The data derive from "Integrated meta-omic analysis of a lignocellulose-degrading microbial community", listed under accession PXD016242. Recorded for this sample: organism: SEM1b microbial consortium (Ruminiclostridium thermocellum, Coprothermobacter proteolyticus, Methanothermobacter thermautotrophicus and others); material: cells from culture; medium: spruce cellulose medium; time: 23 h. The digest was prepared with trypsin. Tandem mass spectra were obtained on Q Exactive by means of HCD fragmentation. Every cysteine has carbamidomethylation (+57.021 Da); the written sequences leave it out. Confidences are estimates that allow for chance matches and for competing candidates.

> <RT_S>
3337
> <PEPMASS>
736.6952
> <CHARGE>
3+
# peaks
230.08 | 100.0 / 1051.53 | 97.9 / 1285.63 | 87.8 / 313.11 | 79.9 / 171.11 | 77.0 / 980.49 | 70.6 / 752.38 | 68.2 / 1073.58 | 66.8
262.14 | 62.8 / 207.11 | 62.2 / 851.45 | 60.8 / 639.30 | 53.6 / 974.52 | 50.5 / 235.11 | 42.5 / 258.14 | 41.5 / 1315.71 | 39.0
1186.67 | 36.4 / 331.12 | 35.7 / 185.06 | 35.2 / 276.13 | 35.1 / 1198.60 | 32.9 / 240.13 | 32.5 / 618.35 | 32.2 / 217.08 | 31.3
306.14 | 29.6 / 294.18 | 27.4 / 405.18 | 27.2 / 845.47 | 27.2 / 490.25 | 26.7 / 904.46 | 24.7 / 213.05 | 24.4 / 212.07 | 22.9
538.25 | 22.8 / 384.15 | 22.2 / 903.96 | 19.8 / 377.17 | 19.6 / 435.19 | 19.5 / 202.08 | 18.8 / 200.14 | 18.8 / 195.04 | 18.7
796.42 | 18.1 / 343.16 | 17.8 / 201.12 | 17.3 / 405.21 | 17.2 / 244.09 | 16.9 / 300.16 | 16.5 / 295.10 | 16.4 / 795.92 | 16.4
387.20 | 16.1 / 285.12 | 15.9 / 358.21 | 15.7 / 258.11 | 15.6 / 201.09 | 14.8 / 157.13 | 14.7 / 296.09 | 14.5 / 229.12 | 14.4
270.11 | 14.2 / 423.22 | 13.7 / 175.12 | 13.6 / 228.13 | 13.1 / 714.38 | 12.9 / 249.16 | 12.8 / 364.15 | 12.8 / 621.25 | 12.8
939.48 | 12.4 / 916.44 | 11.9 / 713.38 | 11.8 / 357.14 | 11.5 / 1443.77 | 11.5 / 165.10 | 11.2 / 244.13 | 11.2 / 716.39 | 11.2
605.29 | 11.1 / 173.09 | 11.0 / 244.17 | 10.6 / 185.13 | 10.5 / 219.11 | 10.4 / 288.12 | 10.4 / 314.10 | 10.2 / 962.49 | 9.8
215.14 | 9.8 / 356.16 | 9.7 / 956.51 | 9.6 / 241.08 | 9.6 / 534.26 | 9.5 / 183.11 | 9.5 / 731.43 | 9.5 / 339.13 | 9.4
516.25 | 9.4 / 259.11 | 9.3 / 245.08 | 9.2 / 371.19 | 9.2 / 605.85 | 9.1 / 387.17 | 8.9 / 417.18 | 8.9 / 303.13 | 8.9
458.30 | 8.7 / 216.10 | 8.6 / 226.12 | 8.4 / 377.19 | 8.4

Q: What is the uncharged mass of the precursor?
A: First m/z − 1.00728, then × 3: 2207.064 Da.

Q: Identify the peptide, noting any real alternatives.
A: DNTASEFQEIVENIKLDDK, very high

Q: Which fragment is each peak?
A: 262.14: y2 | 377.17: y3 | 490.25: y4 | 618.35: y5 | 731.43: y6 | 845.47: y7 | 974.52: y8 | 1073.58: y9 | 1186.67: y10 | 1315.71: y11 | 1443.77: y12 | 795.92: y13++ | 903.96: y15++ | 939.48: y16++ | 230.08: b2 | 331.12: b3 | 244.13: y2-H2O | 956.51: y8-H2O | 713.38: y12-H2O++ | 212.07: b2-H2O | 213.05: b2-NH3 | 313.11: b3-H2O | 314.10: b3-NH3 | 384.15: b4-H2O | 202.08: a2 | 303.13: a3 | 270.11: internal ASE-H2O | 288.12: internal ASE | 343.16: internal VEN | 364.15: internal SEF | 371.19: internal QEI | 387.17: internal EFQ-H2O | 405.18: internal EFQ | 435.19: internal ASEF | 796.42: y13++ isotope | 904.46: y15++ isotope

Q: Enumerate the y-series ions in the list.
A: y2, y3, y4, y5, y6, y7, y8, y9, y10, y11, y12, y13, y15 and y16.

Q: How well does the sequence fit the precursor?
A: Theoretical m/z 736.6937; mass error +2.0 ppm.